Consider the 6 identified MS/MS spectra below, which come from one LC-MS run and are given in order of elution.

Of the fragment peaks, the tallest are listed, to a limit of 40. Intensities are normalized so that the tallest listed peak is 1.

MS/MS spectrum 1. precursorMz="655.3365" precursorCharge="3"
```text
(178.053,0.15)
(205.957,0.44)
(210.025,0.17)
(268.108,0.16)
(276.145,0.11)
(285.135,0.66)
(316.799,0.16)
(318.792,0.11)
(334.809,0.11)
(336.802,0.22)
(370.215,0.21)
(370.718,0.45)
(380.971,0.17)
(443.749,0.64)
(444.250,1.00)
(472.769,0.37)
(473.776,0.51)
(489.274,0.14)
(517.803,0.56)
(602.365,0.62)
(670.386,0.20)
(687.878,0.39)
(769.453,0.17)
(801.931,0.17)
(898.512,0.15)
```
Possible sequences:
  SN(+0.98)GTLDPNKHEVLATHTK picked at isotope +1 [probable]
Explained intensity: 11%
Peak identities: 670.386 y6+; 687.878 y12++; 769.453 y7+; 801.931 y14++

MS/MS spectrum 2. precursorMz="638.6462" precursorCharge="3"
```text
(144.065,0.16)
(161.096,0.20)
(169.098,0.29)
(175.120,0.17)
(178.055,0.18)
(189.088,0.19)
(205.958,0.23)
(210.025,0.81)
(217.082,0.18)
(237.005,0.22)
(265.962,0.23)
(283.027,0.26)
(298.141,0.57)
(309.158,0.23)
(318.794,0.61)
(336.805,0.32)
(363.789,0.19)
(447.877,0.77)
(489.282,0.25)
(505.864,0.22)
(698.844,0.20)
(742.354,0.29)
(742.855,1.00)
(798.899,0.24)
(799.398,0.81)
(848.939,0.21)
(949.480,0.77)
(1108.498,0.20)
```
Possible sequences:
  DTVISEEFHLHDKEGR picked at isotope +2 [probable]
Explained intensity: 39%
Peak identities: 175.120 y1+; 189.088 a2+; 217.082 b2+; 298.141 b3-H2O+; 489.282 y4+; 698.844 y11++; 742.354 y12++; 742.855 y12++ M+1; 798.899 y13++; 799.398 y13++ M+1

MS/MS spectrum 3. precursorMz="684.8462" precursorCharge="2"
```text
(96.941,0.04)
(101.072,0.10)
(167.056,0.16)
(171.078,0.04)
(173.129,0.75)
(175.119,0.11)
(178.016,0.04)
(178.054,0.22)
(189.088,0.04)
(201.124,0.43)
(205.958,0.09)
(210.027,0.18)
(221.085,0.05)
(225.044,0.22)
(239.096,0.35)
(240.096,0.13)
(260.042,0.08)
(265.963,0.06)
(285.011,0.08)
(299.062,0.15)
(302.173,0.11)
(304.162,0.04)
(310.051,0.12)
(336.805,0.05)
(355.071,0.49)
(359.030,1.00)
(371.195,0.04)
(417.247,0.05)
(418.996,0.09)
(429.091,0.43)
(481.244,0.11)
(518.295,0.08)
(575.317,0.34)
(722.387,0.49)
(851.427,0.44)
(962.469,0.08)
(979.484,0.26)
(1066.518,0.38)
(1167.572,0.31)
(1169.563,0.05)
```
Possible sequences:
  SLTSQEFGTIER picked at isotope +1 [secure]
Explained intensity: 51% | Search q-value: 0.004
Peak identities: 101.072 imm Q; 171.078 internal TS-H2O; 173.129 a2+; 175.119 y1+; 189.088 internal TS; 201.124 b2+; 302.173 b3+; 304.162 y2+; 371.195 b4-H2O+; 417.247 y3+; 481.244 y8-H2O++; 518.295 y4+; 575.317 y5+; 722.387 y6+; 851.427 y7+; 962.469 y8-NH3+; 979.484 y8+; 1066.518 y9+; 1167.572 y10+

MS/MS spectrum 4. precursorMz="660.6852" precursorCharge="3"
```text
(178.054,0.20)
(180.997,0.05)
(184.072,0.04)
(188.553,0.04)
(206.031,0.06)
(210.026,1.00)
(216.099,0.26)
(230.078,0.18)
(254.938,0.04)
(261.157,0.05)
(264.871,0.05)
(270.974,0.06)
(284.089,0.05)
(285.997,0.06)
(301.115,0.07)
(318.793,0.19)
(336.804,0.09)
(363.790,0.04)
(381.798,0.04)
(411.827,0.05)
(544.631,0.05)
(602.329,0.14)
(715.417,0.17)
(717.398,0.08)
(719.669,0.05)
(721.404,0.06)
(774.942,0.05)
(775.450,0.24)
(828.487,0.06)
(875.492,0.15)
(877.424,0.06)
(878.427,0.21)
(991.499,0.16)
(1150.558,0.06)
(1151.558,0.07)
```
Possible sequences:
  NDAEPRPVEAALLNVQNK picked at isotope +2 [probable]
Explained intensity: 27%
Peak identities: 230.078 b2+; 261.157 y2+; 284.089 b3-NH3+; 301.115 b3+; 602.329 y5+; 715.417 y6+; 774.942 y14++; 775.450 y14++ M+1; 828.487 y7+; 1150.558 b11+; 1151.558 b11+ M+1

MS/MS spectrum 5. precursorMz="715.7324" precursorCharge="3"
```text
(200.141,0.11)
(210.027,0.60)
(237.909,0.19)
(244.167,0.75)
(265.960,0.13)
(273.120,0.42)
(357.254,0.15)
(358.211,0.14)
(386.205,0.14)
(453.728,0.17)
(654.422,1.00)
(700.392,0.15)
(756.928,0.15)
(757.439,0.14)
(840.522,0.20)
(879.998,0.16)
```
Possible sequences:
  ASNIFVIGKDMQSVPVTLPK picked at isotope +1 [probable]
Explained intensity: 71% | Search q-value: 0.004
Peak identities: 244.167 y2+; 273.120 b3+; 357.254 y3+; 358.211 a4+; 386.205 b4+; 654.422 y6+; 700.392 y13++; 756.928 y14++; 840.522 y8+; 879.998 y16++

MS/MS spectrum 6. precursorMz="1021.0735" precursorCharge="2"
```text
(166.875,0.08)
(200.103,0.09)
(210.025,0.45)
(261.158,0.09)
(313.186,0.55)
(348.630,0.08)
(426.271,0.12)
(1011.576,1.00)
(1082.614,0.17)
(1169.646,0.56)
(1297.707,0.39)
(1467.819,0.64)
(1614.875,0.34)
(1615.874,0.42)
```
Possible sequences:
  IAQLFGLQSAPAGLALWQR picked at isotope +1 [probable]
Explained intensity: 86% | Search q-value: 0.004
Peak identities: 200.103 internal AQ; 313.186 b3+; 426.271 b4+; 1011.576 y9+; 1082.614 y10+; 1169.646 y11+; 1297.707 y12+; 1467.819 y14+; 1614.875 y15+; 1615.874 y15+ M+1

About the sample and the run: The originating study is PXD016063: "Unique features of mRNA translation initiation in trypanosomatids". Species in the dataset: Leishmania tarentolae and Trypanosoma cruzi strain CL Brener. The study determines the cryo-EM structure of the 43S pre-initiation complex from Trypanosoma cruzi and compares features with mammals. Mass spectrometry identified the protein composition of purified initiation complexes, including a kinetoplastid-specific DDX60-like helicase. Cleaved with trypsin. Instrument | Q Exactive.